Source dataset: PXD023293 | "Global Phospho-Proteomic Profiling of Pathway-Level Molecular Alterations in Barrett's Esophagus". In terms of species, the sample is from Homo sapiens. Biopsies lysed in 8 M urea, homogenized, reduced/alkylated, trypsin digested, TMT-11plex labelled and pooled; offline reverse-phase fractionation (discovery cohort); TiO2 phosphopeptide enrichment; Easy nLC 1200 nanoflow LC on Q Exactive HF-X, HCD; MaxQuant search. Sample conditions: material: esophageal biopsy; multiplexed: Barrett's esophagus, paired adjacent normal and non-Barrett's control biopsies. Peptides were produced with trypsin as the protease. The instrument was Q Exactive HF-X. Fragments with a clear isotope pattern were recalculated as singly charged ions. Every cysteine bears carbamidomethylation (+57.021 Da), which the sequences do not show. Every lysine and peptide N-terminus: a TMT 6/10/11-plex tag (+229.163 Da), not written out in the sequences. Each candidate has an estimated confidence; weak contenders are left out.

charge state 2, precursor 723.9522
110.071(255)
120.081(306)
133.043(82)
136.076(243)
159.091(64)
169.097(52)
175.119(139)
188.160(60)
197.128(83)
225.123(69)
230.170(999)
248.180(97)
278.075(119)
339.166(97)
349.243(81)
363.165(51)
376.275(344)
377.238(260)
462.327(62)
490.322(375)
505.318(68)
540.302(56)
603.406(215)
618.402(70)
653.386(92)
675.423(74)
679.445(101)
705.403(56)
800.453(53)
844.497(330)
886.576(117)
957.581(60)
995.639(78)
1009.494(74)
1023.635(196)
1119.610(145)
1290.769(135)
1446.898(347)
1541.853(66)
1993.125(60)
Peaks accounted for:
376.275	y1
505.318	y2
618.402	y3
844.497	y5
957.581	y6
377.238	b1
490.322	b2
603.406	b3
349.243	a1
462.327	a2
1446.898	p
120.081	immonium F
230.170	whole tag
Assignment: FLLPELEK (very high)
Modifications: only the fixed ones; Theoretical neutral mass: 1445.8899 Da; Error: -0.1 ppm; Matched intensity: 56%; Cleavages seen: 6 of 7; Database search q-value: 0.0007; Stretches of unproven order: P4-E5